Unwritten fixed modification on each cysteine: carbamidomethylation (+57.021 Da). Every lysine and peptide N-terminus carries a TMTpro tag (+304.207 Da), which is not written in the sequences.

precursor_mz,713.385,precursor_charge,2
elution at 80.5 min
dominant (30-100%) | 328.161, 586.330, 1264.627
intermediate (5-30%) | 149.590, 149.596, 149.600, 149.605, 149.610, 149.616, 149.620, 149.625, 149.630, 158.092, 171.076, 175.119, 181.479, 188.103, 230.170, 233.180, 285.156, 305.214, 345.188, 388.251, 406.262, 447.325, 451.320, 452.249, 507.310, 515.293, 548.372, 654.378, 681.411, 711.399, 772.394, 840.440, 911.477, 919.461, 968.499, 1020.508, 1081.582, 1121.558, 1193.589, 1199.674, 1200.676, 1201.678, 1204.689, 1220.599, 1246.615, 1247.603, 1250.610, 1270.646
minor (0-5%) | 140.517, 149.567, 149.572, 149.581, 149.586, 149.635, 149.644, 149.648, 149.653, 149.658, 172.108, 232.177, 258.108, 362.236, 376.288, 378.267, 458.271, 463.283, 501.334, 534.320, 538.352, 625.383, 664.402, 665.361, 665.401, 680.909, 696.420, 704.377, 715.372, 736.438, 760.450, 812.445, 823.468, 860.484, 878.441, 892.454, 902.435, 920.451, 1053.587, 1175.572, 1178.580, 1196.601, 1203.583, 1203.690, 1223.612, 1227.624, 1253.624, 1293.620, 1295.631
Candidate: TTFGEAGLP[Oxidation]GR - favoured, 75%
Peak assignments:
y1	175.119
y3	345.188
y4	458.271
y5	515.293
y6	586.330
y7	715.372
y8	772.394
y9	919.461
y10	1020.508
b1	406.262
b2	507.310
b3	654.378
b4	711.399
b5	840.440
b6	911.477
b7	968.499
b8	1081.582
y1-NH3	158.092
y3-NH3	328.161
y6-NH3++	285.156
y9-NH3	902.435
a1	378.267
a5	812.445
a8	1053.587
precursor-H2O++	704.377
int GEA	258.108
intact tag	305.214

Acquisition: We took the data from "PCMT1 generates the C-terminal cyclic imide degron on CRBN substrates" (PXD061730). The study's record names Homo sapiens and Mus musculus. Experimental condition: run type: fraction series; material: hippocampus; tmt channels: wild type and Crbn knockout mice (4 each); fraction: 4. Digestion protease: trypsin. The measurements used Orbitrap Eclipse as the mass spectrometer and HCD for fragmentation.